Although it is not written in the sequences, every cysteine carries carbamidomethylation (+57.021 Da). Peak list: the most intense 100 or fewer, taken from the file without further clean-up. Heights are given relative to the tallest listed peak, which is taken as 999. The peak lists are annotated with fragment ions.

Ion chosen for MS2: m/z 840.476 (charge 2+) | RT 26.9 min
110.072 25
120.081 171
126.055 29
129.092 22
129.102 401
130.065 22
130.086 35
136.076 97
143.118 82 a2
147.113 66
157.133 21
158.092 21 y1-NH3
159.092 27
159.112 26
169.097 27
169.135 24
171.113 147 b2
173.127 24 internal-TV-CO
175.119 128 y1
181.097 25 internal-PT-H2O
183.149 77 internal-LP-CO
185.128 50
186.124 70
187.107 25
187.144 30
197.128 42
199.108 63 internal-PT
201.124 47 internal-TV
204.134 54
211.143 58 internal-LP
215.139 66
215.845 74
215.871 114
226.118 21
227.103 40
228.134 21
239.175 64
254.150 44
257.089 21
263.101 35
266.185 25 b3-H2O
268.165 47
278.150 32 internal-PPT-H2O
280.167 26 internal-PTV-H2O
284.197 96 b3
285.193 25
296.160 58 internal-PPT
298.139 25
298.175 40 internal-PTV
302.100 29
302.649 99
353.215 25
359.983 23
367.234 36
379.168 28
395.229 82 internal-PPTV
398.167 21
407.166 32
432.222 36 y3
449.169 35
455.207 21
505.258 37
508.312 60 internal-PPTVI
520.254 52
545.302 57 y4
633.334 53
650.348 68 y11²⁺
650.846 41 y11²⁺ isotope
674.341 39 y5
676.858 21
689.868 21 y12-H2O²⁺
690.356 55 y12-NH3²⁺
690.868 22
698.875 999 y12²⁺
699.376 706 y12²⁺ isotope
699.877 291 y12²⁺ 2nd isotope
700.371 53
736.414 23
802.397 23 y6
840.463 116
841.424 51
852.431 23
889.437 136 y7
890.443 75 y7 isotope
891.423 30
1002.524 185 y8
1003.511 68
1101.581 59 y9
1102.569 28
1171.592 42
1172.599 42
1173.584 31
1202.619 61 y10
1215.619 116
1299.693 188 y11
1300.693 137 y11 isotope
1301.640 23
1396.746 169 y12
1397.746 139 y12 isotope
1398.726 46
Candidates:
#1 GLLPPTVISQELQER (confidence 99%)
Chemical formula: C74H126N20O24 | Share of listed intensity explained: 60% | Backbone bonds with an ion: 12 of 14 | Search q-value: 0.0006 | Measured neutral mass: 1678.937 Da

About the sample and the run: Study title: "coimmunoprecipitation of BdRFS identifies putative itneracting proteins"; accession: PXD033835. The sample comes from Brachypodium distachyon. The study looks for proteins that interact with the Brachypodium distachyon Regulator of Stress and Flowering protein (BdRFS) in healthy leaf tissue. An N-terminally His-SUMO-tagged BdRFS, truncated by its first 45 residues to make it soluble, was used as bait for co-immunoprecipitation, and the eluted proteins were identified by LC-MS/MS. Experimental condition: material: leaf; health: healthy; extract: co-immunoprecipitation eluate, in-gel trypsin digest. Protease used: trypsin. For these measurements the instrument was Q Exactive HF and fragmentation was done by HCD.